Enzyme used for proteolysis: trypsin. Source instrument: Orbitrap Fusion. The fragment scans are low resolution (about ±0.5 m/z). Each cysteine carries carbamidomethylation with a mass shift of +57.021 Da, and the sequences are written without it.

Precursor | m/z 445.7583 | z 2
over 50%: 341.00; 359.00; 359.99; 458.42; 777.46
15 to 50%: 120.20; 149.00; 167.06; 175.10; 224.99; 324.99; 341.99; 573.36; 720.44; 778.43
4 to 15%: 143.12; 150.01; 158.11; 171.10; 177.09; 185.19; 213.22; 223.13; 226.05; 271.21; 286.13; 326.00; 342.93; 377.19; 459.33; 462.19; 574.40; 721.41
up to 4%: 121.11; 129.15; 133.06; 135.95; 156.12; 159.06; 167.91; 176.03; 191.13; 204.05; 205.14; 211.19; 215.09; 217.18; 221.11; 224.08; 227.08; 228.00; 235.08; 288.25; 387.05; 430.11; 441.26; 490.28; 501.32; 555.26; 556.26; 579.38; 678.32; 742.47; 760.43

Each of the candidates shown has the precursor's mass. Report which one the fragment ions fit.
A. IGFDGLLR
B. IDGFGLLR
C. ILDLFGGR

Chosen: A (IGFDGLLR).

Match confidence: secure
Fragment assignments: 120.20 (immonium F); 143.12 (a2); 158.11 (y1-NH3); 171.10 (b2); 175.10 (y1); 271.21 (y2-NH3); 288.25 (y2); 441.26 (y4-NH3); 458.42 (y4); 459.33 (y4 iso1); 490.28 (b5); 555.26 (y5-H2O); 573.36 (y5); 574.40 (y5 iso1); 720.44 (y6); 721.41 (y6 iso1); 760.43 (y7-NH3); 777.46 (y7); 778.43 (y7 iso1)